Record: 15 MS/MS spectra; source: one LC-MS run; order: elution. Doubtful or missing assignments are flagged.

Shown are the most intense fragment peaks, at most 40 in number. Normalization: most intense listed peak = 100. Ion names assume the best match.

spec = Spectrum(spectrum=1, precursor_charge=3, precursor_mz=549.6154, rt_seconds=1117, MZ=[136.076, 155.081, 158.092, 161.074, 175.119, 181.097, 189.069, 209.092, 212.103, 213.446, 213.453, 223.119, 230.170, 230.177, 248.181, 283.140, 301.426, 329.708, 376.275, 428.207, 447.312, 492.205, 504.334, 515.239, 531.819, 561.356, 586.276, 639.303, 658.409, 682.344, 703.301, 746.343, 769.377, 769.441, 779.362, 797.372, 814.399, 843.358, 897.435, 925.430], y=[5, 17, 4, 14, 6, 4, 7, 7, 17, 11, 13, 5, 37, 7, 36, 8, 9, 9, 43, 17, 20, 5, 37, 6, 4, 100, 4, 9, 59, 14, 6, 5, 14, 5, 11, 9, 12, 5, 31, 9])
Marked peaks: internal PG at 155.081, a2 at 161.074, b2 at 189.069, internal PN at 212.103, whole tag at 230.170, internal PNA at 283.140, y5^2 at 329.708, y1 at 376.275, b4-64 at 428.207, y2 at 447.312, b4 at 492.205, y3 at 504.334, internal M[+15.9949]RPN at 515.239, y4 at 561.356, b6-64 at 639.303, y5 at 658.409, b6 at 703.301, y6-17 at 769.441, b8-64 at 797.372, b8-18 at 843.358, b9-64 at 925.430
Best candidate: GMM[+15.9949]RPNASQPGGAK[+229.1629]
Probability correct: 85%
Other contenders: GM[+15.9949]MRPNASQPGGAK[+229.1629] (confidence 10%)
The doubt is over which residue is modified.
Calculated monoisotopic mass: 1645.8231 Da
Error: +0.7 ppm
Explained intensity: 68%
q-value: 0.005
Neutral mass: 1645.824 Da

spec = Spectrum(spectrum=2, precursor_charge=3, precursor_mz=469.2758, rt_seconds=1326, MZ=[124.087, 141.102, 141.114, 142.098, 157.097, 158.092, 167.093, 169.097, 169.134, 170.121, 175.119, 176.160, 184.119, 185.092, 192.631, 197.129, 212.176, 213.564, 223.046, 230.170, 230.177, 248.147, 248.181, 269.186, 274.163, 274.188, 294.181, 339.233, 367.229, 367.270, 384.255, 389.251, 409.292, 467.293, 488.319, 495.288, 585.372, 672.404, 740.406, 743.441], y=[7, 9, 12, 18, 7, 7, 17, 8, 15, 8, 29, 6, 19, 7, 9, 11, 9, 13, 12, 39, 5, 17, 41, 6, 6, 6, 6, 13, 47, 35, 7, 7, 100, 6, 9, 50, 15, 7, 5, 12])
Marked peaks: no ion series assigned
Best candidate: not identified
Neutral mass: 1404.806 Da

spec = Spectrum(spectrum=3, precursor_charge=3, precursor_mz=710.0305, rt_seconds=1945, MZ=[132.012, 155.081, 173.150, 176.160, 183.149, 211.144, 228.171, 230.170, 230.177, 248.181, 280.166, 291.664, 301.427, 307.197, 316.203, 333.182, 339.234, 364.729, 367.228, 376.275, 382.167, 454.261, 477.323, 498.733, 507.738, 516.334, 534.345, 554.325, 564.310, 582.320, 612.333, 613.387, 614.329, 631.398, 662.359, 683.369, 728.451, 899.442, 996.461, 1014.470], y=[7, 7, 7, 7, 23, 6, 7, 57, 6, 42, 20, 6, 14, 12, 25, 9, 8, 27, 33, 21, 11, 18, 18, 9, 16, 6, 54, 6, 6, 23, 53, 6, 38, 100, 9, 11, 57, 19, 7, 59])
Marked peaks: no ion series assigned
Best candidate: none found
Neutral mass: 2127.070 Da

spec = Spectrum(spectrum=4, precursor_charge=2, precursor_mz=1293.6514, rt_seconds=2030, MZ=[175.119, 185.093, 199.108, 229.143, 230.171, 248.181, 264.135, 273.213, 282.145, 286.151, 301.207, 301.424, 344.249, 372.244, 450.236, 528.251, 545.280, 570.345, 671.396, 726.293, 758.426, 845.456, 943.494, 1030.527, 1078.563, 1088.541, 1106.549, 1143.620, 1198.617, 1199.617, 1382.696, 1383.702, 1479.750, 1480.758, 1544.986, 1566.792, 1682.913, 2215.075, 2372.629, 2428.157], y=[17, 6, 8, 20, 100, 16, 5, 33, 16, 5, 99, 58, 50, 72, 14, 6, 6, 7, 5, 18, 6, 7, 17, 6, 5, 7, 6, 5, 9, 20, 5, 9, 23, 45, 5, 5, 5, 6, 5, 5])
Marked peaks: y1 at 175.119, internal SP at 185.093, internal PT at 199.108, whole tag at 230.171, internal SPP-18 at 264.135, a1 at 273.213, internal SPP at 282.145, y3-17 at 286.151, b1 at 301.207, a2 at 344.249, b2 at 372.244, internal PPSPA at 450.236, y5-17 at 528.251, y5 at 545.280, b4 at 570.345, b5 at 671.396, b6 at 758.426, b7 at 845.456, y9 at 943.494, y10 at 1030.527, a10 at 1078.563, b10-18 at 1088.541, b10 at 1106.549, y12 at 1198.617, y12 M+1 at 1199.617, y14 at 1382.696, y14 M+1 at 1383.702, y15 at 1479.750, y15 M+1 at 1480.758, y16 at 1566.792
Best candidate: [+229.1629]-AAPTTSSSSSPPSPASPTSLNQGAR at M+1
Probability correct: 99%
Other contenders: none close
Calculated monoisotopic mass: 2584.2932 Da
Explained intensity: 81%
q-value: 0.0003
Neutral mass: 2585.288 Da (M+1 peak)

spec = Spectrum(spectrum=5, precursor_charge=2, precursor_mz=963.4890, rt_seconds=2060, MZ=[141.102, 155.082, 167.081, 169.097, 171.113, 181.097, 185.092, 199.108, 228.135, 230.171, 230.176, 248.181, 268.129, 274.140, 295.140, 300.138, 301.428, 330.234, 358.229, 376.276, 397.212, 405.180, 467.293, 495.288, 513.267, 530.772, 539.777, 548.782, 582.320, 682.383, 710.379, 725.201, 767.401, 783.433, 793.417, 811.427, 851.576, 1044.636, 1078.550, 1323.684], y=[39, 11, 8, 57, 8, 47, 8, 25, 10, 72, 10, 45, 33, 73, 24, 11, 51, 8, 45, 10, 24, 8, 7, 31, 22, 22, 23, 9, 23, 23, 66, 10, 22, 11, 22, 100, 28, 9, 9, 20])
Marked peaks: internal PA-28 at 141.102, internal PS-18 at 167.081, internal PA at 169.097, internal TP-28 at 171.113, internal TP-18 at 181.097, internal PS at 185.092, internal TP at 199.108, internal LN at 228.135, whole tag at 230.171, y3 at 274.140, internal MPA at 300.138, a1 at 330.234, b1 at 358.229, y4 at 405.180, a2 at 467.293, b2 at 495.288, internal PSTLN at 513.267, b8-18^2 at 539.777, b8^2 at 548.782, b3 at 582.320, a4 at 682.383, b4 at 710.379, a5 at 783.433, b5-18 at 793.417, b5 at 811.427, b8-18 at 1078.550, b10 at 1323.684
Best candidate: [+229.1629]-QHSQTPSTLNPTMPAS
Probability correct: 99%
Other contenders: none close
Calculated monoisotopic mass: 1924.9516 Da
Error: +6.2 ppm
Explained intensity: 73%
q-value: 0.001
Neutral mass: 1924.963 Da

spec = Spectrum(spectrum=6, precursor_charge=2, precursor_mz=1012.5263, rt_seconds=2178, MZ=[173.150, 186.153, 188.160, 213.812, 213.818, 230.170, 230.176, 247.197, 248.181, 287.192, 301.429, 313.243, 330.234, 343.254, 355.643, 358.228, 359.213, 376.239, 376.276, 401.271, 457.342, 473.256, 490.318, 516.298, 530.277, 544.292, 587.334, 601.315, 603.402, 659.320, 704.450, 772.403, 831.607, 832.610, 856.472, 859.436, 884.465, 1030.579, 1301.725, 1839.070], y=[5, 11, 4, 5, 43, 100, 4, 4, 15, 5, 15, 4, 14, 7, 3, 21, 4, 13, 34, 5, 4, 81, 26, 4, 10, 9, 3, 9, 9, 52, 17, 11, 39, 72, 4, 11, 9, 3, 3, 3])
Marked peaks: whole tag at 230.170, a1 at 330.234, b1 at 358.228, y1 at 376.276, b2 at 473.256, y2 at 490.318, a3 at 516.298, b3 at 544.292, y3 at 603.402, b4 at 659.320, y4 at 704.450, b5 at 772.403, b6 at 859.436, y7-64 at 1030.579, y10-64 at 1301.725
Best candidate: [+229.1629]-QN[+0.9840]ADISAM[+15.9949]QDTINK[+229.1629]
Probability correct: 85%
Other contenders: [+229.1629]-Q[+0.9840]NADISAM[+15.9949]QDTINK[+229.1629] (confidence 15%)
The doubt is over which residue is modified.
Calculated monoisotopic mass: 2023.0298 Da
Error: +4.1 ppm
Explained intensity: 57%
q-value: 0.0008
Neutral mass: 2023.038 Da

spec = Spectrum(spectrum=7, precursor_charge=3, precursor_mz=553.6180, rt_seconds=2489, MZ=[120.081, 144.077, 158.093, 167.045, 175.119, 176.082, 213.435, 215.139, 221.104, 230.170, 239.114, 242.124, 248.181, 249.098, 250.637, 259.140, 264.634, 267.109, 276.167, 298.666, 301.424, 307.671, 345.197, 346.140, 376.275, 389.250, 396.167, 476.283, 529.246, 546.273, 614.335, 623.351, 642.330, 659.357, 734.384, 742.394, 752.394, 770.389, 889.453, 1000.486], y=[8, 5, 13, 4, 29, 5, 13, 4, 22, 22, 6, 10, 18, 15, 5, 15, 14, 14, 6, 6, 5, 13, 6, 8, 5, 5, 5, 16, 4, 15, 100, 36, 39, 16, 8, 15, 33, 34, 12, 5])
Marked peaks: imm(F) at 120.081, y1-17 at 158.093, y1 at 175.119, internal LT at 215.139, internal Q[-17.0265]H-28 at 221.104, whole tag at 230.170, internal HE-28 at 239.114, internal Q[-17.0265]H at 249.098, y2-17 at 259.140, internal HE at 267.109, y2 at 276.167, b1 at 345.197, y3 at 389.250, y4 at 476.283, b3-17 at 529.246, b3 at 546.273, y5 at 623.351, b4-17 at 642.330, b4 at 659.357, y6-18 at 734.384, a5 at 742.394, y6 at 752.394, b5 at 770.389, y7 at 889.453, y8 at 1000.486
Best candidate: [+229.1629]-DNSIQ[-17.0265]HEFSLTR
Probability correct: 60%
Other contenders: [+229.1629]-DN[-17.0265]SIQHEFSLTR (confidence 10%)
The doubt is over which residue is modified.
Neutral mass: 1657.832 Da

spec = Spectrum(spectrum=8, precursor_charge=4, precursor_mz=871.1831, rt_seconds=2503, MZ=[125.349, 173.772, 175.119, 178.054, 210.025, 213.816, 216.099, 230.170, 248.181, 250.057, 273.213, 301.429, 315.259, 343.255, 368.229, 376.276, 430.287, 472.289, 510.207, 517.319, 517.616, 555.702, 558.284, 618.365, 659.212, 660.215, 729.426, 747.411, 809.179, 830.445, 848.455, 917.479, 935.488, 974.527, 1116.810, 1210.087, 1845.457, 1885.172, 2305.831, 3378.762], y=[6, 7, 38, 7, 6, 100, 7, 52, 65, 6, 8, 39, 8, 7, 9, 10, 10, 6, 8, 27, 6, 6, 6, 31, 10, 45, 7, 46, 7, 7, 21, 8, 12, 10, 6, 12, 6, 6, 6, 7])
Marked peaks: y1 at 175.119, whole tag at 230.170, a1 at 315.259, b1 at 343.255, y3-17 at 368.229, b2 at 430.287, y4 at 472.289, b3 at 517.319, b4 at 618.365, y7 at 729.426, b5 at 747.411, b6-18 at 830.445, b6 at 848.455, b7-18 at 917.479, b7 at 935.488, y10 at 974.527
Best candidate: [+229.1629]-LSSTETSQSQSSHEEFRQEVTGSSAVSPIR at M+1
Probability correct: 80%
Other contenders: none close
Neutral mass: 3480.703 Da (M+1 peak)

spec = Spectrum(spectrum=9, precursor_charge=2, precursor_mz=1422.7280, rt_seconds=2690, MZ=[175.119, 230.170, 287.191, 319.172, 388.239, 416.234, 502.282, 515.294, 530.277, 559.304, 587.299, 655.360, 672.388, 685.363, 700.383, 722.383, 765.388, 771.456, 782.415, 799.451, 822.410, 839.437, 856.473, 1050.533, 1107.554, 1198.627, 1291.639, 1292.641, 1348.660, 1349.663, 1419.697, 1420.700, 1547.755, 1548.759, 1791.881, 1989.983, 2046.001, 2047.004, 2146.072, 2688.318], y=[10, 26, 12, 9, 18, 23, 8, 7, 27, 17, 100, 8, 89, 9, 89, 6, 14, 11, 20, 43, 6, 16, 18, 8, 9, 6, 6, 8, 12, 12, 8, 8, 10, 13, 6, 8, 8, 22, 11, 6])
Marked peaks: y1 at 175.119, whole tag at 230.170, b1 at 287.191, y3 at 319.172, a2 at 388.239, b2 at 416.234, a3 at 502.282, y5 at 515.294, b3 at 530.277, a4 at 559.304, b4 at 587.299, a5 at 672.388, y7 at 685.363, b5 at 700.383, y8-17 at 765.388, a6 at 771.456, y8 at 782.415, b6 at 799.451, y9-17 at 822.410, y9 at 839.437, b7 at 856.473, y11 at 1050.533, y12 at 1107.554, b11 at 1198.627, y14 at 1291.639, y14 M+1 at 1292.641, y15 at 1348.660, y15 M+1 at 1349.663, y16 at 1419.697, y16 M+1 at 1420.700, y18 at 1547.755, y18 M+1 at 1548.759, y24 at 2046.001
Best candidate: [+229.1629]-GENGIVGPTGSVGAAGPSGPNGPP[+15.9949]GPVGSR
Probability correct: 75%
Other contenders: none close
Neutral mass: 2843.441 Da

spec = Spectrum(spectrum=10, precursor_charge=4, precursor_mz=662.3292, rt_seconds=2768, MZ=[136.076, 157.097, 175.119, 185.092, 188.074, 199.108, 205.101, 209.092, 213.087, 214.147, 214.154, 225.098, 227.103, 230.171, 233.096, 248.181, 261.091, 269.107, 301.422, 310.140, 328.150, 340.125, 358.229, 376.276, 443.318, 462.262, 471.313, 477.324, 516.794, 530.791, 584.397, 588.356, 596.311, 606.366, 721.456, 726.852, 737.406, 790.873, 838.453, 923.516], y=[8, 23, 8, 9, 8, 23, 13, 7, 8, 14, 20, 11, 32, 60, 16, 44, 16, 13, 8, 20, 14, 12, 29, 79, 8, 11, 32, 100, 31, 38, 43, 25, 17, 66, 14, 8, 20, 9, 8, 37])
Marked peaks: internal EP-28 at 199.108, internal TM-28 at 205.101, internal EP-18 at 209.092, internal HS at 225.098, internal EP at 227.103, whole tag at 230.171, internal TM at 233.096, internal ME at 261.091, internal HM at 269.107, internal PET-18 at 310.140, internal PET at 328.150, internal HSD at 340.125, b1 at 358.229, y1 at 376.276, a2 at 443.318, b6^2 at 462.262, b2 at 471.313, y2 at 477.324, b7^2 at 530.791, b3 at 584.397, y3-18 at 588.356, b8^2 at 596.311, y3 at 606.366, b4 at 721.456, y4 at 737.406, b11^2 at 790.873, y5 at 838.453, b6 at 923.516
Best candidate: [+229.1629]-QILHSDHMEMEPETMETK[+229.1629] at M+2
Probability correct: 99%
Other contenders: none close
Calculated monoisotopic mass: 2643.2748 Da
Explained intensity: 80%
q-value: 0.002
Neutral mass: 2645.288 Da (M+2 peak)

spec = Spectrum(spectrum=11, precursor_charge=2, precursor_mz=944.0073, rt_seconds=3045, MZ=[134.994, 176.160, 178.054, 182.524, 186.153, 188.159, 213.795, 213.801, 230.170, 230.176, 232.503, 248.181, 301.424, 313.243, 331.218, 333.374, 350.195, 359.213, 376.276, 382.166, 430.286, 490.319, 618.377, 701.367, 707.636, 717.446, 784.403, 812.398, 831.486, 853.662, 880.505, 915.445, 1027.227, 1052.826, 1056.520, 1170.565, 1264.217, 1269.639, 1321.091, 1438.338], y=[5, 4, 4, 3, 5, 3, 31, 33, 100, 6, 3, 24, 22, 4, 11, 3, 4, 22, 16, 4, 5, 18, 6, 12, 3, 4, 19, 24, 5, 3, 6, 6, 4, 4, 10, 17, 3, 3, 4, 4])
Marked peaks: whole tag at 230.170, a1 at 331.218, b1 at 359.213, y1 at 376.276, a2 at 430.286, y2 at 490.319, y3 at 618.377, y4 at 717.446, a5 at 784.403, b5 at 812.398, y5 at 831.486, b7 at 1056.520, b8 at 1170.565, b9 at 1269.639
Best candidate: [+229.1629]-EVD[-18.0106]EQMLNVQNK[+229.1629]
Probability correct: 75%
Other contenders: [+229.1629]-EVDE[-18.0106]QMLNVQNK[+229.1629] (confidence 10%)
The doubt is over which residue is modified.
Neutral mass: 1886.000 Da

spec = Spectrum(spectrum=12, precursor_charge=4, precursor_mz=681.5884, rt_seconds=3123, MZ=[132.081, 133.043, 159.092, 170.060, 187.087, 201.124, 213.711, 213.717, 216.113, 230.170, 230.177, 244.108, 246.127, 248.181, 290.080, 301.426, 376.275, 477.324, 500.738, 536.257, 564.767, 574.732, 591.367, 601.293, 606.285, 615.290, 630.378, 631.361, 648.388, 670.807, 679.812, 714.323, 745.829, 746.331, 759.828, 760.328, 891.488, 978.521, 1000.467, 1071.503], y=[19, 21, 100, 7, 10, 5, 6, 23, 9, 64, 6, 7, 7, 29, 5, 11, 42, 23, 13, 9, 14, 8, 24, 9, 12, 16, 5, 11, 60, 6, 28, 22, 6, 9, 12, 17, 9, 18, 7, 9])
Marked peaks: whole tag at 230.170, y1 at 376.275, b6 at 1000.467
Best candidate: [+229.1629]-MIM[+15.9949]MFTDGGEDRVQDVFEK[+229.1629] at M+1
Probability correct: 20%
Other contenders: [+229.1629]-M[+15.9949]IMMFTDGGEDRVQDVFEK[+229.1629] at M+1 (confidence 20%); [+229.1629]-MIMM[+15.9949]FTDGGEDRVQDVFEK[+229.1629] at M+1 (confidence 10%)
The doubt is over which residue is modified.
Neutral mass: 2722.324 Da (M+1 peak)

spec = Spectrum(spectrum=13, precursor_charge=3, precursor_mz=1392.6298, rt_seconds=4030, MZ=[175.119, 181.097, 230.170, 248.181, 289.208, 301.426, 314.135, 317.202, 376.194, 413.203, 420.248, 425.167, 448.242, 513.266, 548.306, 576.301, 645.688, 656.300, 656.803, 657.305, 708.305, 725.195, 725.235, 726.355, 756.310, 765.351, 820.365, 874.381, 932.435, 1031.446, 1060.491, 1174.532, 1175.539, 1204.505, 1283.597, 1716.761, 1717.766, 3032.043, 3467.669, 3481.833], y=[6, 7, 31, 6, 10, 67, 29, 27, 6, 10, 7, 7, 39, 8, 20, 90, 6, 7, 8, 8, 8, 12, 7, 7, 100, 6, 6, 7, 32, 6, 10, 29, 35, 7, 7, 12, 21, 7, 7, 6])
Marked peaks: y1 at 175.119, whole tag at 230.170, a1 at 289.208, internal PTD at 314.135, b1 at 317.202, y3 at 376.194, internal PTDV at 413.203, a2 at 420.248, b2 at 448.242, internal PSTGAV at 513.266, a3 at 548.306, b3 at 576.301, b10^2 at 656.300, b10^2 M+1 at 656.803, b10^2 M+2 at 657.305, y6 at 756.310, b7 at 932.435, b8 at 1060.491, b9 at 1174.532, b9 M+1 at 1175.539, y10 at 1204.505, y16 at 1716.761, y16 M+1 at 1717.766
Best candidate: [+229.1629]-SMQPGSDQNHFC[+57.0215]QPTDVAVEPSTGAVFVSDGYC[+57.0215]NSR at M+2
Probability correct: 85%
Other contenders: none close
Calculated monoisotopic mass: 4172.8465 Da
Explained intensity: 76%
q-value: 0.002
Neutral mass: 4174.868 Da (M+2 peak)

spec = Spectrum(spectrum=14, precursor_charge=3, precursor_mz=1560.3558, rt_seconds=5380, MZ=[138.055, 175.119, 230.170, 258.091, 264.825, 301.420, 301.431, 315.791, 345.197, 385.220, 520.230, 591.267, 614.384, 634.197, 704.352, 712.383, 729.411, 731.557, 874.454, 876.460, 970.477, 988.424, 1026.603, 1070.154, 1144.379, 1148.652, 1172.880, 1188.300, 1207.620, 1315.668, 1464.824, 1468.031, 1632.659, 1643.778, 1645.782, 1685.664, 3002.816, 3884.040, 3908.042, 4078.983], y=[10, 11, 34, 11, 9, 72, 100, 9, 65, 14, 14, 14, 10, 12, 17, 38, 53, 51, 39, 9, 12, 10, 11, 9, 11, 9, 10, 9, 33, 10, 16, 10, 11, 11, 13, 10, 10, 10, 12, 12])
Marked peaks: y1 at 175.119, whole tag at 230.170, b1 at 345.197, internal IRD at 385.220, y4 at 520.230, y5 at 591.267, b3 at 614.384, internal PC[+57.0215]TC[+57.0215]D at 634.197, y6 at 704.352, b4-17 at 712.383, b4 at 729.411, y8 at 874.454, b14^2 at 988.424, y11 at 1207.620, y15 at 1643.778
Best candidate: [+229.1629]-DIRDPNLC[+57.0215]EPC[+57.0215]TC[+57.0215]DPAGSEN[+0.9840]GGIC[+57.0215]DGYTDFSVGLIAGQC[+57.0215]R at M+2
Probability correct: 45%
Other contenders: [+229.1629]-DIRDPNLC[+57.0215]EPC[+57.0215]TC[+57.0215]DPAGSENGGIC[+57.0215]DGYTDFSVGLIAGQC[+57.0215]R at M+3 (confidence 40%)
The extra dalton could be deamidation or an isotope peak.
Neutral mass: 4678.046 Da (M+2 peak)

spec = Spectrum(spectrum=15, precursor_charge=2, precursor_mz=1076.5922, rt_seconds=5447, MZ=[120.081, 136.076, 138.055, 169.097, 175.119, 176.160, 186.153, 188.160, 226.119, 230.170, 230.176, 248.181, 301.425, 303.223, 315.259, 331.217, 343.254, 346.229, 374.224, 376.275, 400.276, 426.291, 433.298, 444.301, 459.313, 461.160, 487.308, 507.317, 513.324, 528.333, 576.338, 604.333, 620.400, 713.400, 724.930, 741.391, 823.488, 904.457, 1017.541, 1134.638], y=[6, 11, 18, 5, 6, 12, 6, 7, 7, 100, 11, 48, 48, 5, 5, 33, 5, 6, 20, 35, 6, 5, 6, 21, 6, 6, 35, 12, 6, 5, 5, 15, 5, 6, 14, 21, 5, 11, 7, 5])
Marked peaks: imm(Y) at 136.076, whole tag at 230.170, a1 at 303.223, b1 at 331.217, y1 at 376.275, b2-18 at 426.291, b2 at 444.301, internal C[+57.0215]HY at 461.160, y2 at 507.317, a3 at 576.338, b3 at 604.333, y3 at 620.400, a4 at 713.400, b4 at 741.391, b5 at 904.457, b6 at 1017.541, y9 at 1134.638
Best candidate: [+229.1629]-TIC[+57.0215]HYIVEAGASLMK[+229.1629] at M+1
Probability correct: 99%
Other contenders: none close
Calculated monoisotopic mass: 2150.1634 Da
Explained intensity: 51%
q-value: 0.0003
Neutral mass: 2151.170 Da (M+1 peak)

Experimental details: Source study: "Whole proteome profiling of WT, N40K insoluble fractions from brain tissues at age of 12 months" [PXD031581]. Sample: Mus musculus. Experimental condition: run type: fraction series; material: hippocampus; time: 12 months of age; extract: RIPA-insoluble fraction (8 M urea, 2% SDS); tmt mix: wild type and N40K transgenic; fraction: 32. The digestion used trypsin. Instrument = Q Exactive HF; fragmentation = HCD.